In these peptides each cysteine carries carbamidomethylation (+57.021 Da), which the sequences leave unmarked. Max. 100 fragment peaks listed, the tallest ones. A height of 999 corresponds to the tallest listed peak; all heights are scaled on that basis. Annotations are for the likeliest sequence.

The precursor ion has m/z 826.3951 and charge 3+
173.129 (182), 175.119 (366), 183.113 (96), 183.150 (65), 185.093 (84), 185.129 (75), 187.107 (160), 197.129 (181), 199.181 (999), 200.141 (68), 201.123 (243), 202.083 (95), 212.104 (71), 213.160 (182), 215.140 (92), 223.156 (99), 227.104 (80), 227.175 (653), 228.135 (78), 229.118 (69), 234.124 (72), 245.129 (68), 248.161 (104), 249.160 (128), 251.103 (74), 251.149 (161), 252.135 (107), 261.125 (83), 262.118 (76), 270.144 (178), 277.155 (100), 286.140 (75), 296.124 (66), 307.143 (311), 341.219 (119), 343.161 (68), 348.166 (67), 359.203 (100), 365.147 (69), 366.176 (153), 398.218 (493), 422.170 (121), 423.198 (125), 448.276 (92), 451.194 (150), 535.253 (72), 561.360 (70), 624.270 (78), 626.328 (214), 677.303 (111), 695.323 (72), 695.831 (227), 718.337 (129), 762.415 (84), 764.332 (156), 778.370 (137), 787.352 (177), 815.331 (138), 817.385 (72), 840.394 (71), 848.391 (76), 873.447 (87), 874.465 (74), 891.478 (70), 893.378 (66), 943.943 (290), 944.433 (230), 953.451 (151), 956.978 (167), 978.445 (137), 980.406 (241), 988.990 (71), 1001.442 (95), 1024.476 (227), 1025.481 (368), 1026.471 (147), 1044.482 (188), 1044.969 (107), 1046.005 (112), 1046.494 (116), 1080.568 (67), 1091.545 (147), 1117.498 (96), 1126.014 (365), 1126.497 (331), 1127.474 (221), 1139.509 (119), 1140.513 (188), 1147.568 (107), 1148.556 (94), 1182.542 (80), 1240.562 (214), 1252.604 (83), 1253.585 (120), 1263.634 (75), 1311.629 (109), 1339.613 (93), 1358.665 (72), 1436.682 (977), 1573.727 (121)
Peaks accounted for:
y1	175.119
y5	677.303
y6	764.332
y7	893.378
y8	980.406
y9	1127.474
y10	1240.562
y11	1339.613
y12	1436.682
y13	1573.727
y16++	943.943
y18++	1044.482
y19++	1126.014
y20++	1182.542
b2	227.175
y13-H2O++	778.370
y19-NH3++	1117.498
b9-NH3	1024.476
a2	199.181
int(YSN)	365.147
int(PSEH)	451.194
Top hit: ILYSNPSEHPVLFSESSWNDR [almost certain, 99%]
Mods: none | Formula: C111H161N29O36 | Calculated mass: 2476.1659 Da | Mass error: -1.0 ppm | Protein: Actin-related protein 4 (swsn-6, Q9N4N4) | Protein's organism: Caenorhabditis elegans | Residues whose order the peaks leave open: S4-N5, P6-E8, S17-D20

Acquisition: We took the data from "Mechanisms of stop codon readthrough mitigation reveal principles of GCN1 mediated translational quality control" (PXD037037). Species in the dataset: Caenorhabditis elegans and Homo sapiens. The digestion used trypsin. Data were collected with HCD fragmentation on Q Exactive HF.